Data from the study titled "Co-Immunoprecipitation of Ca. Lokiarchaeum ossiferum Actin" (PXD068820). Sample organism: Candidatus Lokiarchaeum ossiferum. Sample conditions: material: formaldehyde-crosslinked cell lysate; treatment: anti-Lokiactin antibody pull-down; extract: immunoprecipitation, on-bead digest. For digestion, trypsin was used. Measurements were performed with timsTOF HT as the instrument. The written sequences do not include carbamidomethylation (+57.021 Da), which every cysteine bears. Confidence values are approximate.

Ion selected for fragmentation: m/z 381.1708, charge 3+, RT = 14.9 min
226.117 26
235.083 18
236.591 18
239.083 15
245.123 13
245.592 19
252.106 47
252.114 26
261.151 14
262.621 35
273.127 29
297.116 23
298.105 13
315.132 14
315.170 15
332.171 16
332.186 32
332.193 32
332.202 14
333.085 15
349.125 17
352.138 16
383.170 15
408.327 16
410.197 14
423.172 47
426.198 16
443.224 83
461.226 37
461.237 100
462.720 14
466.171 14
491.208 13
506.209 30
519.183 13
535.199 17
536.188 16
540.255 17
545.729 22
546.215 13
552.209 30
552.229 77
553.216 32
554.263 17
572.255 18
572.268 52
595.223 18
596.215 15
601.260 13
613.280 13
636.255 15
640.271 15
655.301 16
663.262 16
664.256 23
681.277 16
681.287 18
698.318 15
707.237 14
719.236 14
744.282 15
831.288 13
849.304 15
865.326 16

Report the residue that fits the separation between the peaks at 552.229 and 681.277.
The spacing comes out at 129.048. That corresponds to glutamate (E), residue mass 129.043.

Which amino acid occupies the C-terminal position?
Lysine, K.

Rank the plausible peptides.
NHNWEEANK
Confidence: 99%
Also possible: n/a

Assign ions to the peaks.
261.151 -> y2; 332.193 -> y3; 461.237 -> y4; 252.106 -> b2; 552.229 -> b4; 681.277 -> b5; 315.170 -> y3-NH3; 443.224 -> y4-H2O; 572.268 -> y5-H2O; 235.083 -> b2-NH3; 349.125 -> b3-NH3; 535.199 -> b4-NH3; 663.262 -> b5-H2O; 664.256 -> b5-NH3; 297.116 -> EAN-H2O internal; 315.132 -> EAN internal

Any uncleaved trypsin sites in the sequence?
It has none.